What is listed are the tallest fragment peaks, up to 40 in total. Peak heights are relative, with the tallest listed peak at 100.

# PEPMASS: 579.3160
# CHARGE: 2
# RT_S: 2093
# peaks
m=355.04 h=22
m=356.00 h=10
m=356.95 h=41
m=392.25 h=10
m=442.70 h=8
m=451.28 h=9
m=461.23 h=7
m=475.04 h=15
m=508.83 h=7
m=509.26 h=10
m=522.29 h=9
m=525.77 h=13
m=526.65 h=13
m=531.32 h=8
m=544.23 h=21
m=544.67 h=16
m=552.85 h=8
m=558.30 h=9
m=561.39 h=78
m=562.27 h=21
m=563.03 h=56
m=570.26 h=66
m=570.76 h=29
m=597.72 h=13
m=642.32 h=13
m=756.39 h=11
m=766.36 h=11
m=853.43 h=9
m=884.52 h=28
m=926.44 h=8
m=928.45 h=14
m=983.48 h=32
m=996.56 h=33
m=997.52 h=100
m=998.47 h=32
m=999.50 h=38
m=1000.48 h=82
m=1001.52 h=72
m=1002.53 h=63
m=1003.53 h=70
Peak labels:
- y6, 766.36
- b1 +[TMTpro]-S, 392.25
- b3 +SY, 642.32
- b4 +N, 756.39
- b5 +Q, 884.52
- b6 +V, 983.48
- b2-H2O, 461.23
- a2, 451.28
- p-H2O^2, 570.26
Best candidate: [TMTpro]-SSYNQVR
Certainty: fairly confident, 90%
Other contenders: n/a
Modified residues: a TMTpro tag on the N-terminus; Molecular formula: C43[13C]7H81N13[15N]2O16; Precursor mass error: +1.1 ppm; Explained intensity: 17%; Backbone bonds with an ion: 5 of 6; Protein: Dimeric protein (KY5_3683c, A0A291QAI4); Organism: Streptomyces formicae; Measured neutral mass: 1156.617 Da; Residues whose order the peaks leave open: S2-Y3

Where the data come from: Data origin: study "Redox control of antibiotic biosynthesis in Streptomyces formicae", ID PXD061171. This one is from Streptomyces formicae. Sample conditions: material: whole-cell biomass; medium: SFM agar; time: 5 days growth. Protease for the digest: trypsin. MS/MS on Orbitrap Eclipse, fragmentation by CID. MS2 resolution: low (0.5 m/z tolerance).